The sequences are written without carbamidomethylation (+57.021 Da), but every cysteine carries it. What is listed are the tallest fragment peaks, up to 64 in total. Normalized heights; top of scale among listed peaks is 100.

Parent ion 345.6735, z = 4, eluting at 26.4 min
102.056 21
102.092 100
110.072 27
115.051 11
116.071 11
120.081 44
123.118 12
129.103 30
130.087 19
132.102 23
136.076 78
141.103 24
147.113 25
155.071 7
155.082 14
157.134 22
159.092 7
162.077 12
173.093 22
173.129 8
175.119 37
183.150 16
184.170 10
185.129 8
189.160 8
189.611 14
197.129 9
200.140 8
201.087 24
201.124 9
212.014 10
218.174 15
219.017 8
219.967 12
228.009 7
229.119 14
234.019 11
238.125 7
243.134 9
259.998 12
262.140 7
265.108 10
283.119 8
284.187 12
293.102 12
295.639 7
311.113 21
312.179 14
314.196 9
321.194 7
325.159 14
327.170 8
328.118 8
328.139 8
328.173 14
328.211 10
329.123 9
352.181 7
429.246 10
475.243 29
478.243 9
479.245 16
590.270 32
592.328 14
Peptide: K[+114.0429]YAEALDYHR
Probability correct: 99%
Elemental formula: C61H90N18O19; Matched intensity: 24%; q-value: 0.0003; Source protein: Cell division cycle protein 16 homolog (CDC16, Q13042); Species: Homo sapiens; Observed mass: 1378.665 Da
Fragment matches:
y1	175.12
y2	312.18
y3	475.24
y3++	238.13
y4	590.27
y4++	295.64
y5++	352.18
imm(E)	102.06
imm(H)	110.07
imm(Y)	136.08

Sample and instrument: Source organism: Homo sapiens. Experimental condition: strain: U2OS; material: cells; treatment: MG132 (proteasome inhibitor); dose: 10 µM; time: 4 h; medium: DMEM with 10% fetal bovine serum; extract: diGly (K-ε-GG) antibody enrichment; fraction: pool P2. enzyme=trypsin. Peptides were fragmented with HCD and the spectra were recorded on Q Exactive.